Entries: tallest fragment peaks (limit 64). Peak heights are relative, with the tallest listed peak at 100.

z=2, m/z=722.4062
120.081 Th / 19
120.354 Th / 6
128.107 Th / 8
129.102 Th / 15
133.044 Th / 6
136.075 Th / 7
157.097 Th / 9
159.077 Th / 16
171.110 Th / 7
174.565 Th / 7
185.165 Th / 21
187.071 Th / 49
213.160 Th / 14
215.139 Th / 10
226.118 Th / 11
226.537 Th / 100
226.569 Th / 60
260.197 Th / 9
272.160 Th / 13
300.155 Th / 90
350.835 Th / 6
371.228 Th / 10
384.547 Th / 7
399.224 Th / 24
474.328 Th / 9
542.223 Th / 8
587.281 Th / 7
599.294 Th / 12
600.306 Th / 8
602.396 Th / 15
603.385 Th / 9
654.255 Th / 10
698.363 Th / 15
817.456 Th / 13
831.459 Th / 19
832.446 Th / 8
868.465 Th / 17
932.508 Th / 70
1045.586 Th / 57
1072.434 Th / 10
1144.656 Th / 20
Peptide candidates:
1) GELVITNDGATILK, 0.99
Molecular formula: C63H110N16O22 | Calculated monoisotopic mass: 1442.7981 Da | Mass error: -0.1 ppm | Explained intensity: 54% | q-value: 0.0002 | Protein match: T-complex protein 1 subunit delta (FOMPIDRAFT_1132484, S8DW79) | Residues: 36-49
Identified fragments: 129.102 -> y1-H2O, 159.077 -> a2, 185.165 -> int(LV-CO), 187.071 -> b2, 213.160 -> int(LV), 215.139 -> int(IT), 260.197 -> y2, 272.160 -> a3, 300.155 -> b3, 371.228 -> a4, 399.224 -> b4, 474.328 -> y4, 831.459 -> y8, 932.508 -> y9, 1045.586 -> y10, 1144.656 -> y11
Likely interfering peptide: FDGVHGNETDPQGIVFGYGR [z=3] - 599.294 -> y5, 698.363 -> y6, 868.465 -> y8, 1072.434 -> b10

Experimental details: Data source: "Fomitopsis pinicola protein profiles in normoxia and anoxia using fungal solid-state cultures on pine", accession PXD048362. Taxonomy: Fomitopsis pinicola. Protease used: trypsin. The measurements were made on Orbitrap Exploris 480.